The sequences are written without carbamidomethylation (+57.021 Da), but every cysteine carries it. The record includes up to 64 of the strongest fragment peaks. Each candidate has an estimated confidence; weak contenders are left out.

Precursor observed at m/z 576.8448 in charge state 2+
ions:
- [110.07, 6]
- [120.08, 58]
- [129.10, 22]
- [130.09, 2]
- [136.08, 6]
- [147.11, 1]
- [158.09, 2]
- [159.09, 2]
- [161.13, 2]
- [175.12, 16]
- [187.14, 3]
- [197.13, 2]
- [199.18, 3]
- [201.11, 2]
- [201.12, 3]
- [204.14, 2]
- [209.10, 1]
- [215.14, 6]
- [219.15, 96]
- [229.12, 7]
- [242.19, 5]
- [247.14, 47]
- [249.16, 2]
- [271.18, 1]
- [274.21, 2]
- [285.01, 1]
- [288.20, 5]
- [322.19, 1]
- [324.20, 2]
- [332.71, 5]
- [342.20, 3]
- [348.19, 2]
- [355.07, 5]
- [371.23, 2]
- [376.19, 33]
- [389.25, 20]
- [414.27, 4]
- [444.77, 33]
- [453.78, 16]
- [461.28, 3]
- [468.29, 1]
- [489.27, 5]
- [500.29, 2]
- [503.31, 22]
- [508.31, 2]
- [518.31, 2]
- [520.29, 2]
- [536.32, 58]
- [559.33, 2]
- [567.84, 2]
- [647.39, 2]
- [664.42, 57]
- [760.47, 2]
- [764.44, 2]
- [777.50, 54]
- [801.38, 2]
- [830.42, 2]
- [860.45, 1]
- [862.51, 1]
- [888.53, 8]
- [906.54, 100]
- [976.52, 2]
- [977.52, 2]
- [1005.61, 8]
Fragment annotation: 175.12 = y1 +R, 288.20 = y2 +L, 389.25 = y3 +T, 536.32 = y4 +F, 664.42 = y5 +K, 332.71 = y5²⁺, 777.50 = y6 +L, 906.54 = y7 +E, 453.78 = y7²⁺, 1005.61 = y8 +V, 503.31 = y8²⁺, 247.14 = b2 +FV, 376.19 = b3 +E, 489.27 = b4 +L, 764.44 = b6 +KF, 158.09 = y1-NH3, 271.18 = y2-NH3, 518.31 = y4-H2O, 647.39 = y5-NH3, 324.20 = y5-NH3²⁺, 760.47 = y6-NH3, 888.53 = y7-H2O, 444.77 = y7-H2O²⁺, 219.15 = a2, 348.19 = a3, 461.28 = a4, 567.84 = parent-H2O²⁺, 187.14 = int TL-CO, 197.13 = int TL-H2O, 201.12 = int VE-CO, 215.14 = int TL, 229.12 = int VE, 242.19 = int LK, 342.20 = int VEL, 120.08 = imm. F
Putative peptide: FVELKFTLR
Confidence: 99%
PTMs: none
Theoretical neutral mass: 1151.6703 Da
Bond coverage: 8 of 8
Protein match: Ephrin type-A receptor 7 (EPHA7, Q15375)
Observed mass: 1151.675 Da

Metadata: The sample derives from Homo sapiens. Fragmentation | HCD.